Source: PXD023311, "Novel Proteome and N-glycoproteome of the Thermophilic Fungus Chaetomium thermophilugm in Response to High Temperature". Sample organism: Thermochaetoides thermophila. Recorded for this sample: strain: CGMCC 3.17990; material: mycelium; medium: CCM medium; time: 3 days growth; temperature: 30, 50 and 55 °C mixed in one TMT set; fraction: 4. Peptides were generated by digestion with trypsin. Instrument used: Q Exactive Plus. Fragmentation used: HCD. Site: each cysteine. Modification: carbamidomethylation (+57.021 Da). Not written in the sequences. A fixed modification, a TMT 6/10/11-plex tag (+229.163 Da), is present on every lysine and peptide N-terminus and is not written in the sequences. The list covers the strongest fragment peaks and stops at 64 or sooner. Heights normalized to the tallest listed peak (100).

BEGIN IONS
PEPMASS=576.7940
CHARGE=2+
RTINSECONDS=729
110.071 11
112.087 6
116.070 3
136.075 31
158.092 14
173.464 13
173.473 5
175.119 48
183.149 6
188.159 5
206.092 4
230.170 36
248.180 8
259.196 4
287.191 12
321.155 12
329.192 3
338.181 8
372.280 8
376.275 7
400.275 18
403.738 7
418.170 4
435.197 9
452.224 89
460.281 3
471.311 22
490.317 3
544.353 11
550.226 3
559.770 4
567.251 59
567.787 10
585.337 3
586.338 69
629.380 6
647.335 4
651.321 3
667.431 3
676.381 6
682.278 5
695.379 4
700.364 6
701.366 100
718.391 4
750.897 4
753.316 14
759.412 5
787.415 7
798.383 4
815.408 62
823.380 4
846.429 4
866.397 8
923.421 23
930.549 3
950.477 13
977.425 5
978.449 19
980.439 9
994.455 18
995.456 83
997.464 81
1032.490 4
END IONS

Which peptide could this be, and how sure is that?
{"GLADDNYR": "99%"}

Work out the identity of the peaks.
112.087  R-NH3 immonium
136.075  Y immonium
158.092  y1-NH3
175.119  y1
230.170  whole tag
259.196  a1
287.191  b1
321.155  y2-NH3
338.181  y2
372.280  a2
400.275  b2
435.197  y3-NH3
452.224  y3
471.311  b3
550.226  y4-NH3
567.251  y4
567.787  precursor-H2O++
586.338  b4
682.278  y5
701.366  b5
753.316  y6
787.415  a6
798.383  b6-NH3
815.408  b6
866.397  y7

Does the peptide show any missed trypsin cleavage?
The peptide contains none.